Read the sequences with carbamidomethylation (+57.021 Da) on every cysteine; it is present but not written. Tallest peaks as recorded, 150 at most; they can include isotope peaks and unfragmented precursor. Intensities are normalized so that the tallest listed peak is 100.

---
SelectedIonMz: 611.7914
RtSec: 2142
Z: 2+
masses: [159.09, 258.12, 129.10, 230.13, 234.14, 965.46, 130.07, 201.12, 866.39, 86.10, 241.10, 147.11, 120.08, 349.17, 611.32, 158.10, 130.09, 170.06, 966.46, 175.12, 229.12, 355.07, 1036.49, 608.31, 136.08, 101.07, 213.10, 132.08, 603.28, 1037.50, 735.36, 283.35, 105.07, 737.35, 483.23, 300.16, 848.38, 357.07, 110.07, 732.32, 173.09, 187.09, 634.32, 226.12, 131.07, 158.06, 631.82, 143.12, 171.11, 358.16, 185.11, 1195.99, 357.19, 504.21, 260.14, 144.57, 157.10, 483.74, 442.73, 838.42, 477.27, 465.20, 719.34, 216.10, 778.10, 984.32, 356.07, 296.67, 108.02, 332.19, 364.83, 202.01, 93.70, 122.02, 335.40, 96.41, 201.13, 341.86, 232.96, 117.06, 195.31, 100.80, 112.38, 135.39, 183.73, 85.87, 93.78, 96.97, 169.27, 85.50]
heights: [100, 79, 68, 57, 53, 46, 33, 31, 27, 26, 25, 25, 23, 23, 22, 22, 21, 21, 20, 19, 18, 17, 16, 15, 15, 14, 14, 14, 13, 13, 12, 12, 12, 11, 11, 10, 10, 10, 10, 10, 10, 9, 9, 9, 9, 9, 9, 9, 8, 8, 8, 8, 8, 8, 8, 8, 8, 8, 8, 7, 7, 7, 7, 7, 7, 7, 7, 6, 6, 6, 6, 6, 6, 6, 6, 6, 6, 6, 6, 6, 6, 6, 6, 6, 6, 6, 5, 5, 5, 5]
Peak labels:
147.11 y1
234.14 y2
349.17 y3
477.27 y4
608.31 y5
737.35 y6
866.39 y7
965.46 y8
483.23 y8++
1036.49 y9
258.12 b2
357.19 b3
129.10 y1-H2O
130.09 y1-NH3
719.34 y6-H2O
848.38 y7-H2O
230.13 a2
603.28 precursor-NH3++
143.12 int AV-CO
171.11 int AV
201.12 int VE-CO
229.12 int VE
260.14 int MK
300.16 int AVE
358.16 int VEE
504.21 int EMKD
159.09 imm W
483.74 y8++ isotope
966.46 y8 isotope
1037.50 y9 isotope
Best candidate: WAVEEMKDSK
Match confidence: 0.99
Bond coverage: 9 of 9; Protein match: Calnexin (canx, A0A8C4NQV1); Location: 125-134; Species: Dicentrarchus labrax; Neutral mass: 1221.568 Da

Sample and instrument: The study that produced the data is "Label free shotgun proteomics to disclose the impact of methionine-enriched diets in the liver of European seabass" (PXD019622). Sample from Dicentrarchus labrax. Sample details: material: liver; time: 85 days of feeding. Digestion was done with trypsin. The mass spectrometer used for acquisition was Q Exactive.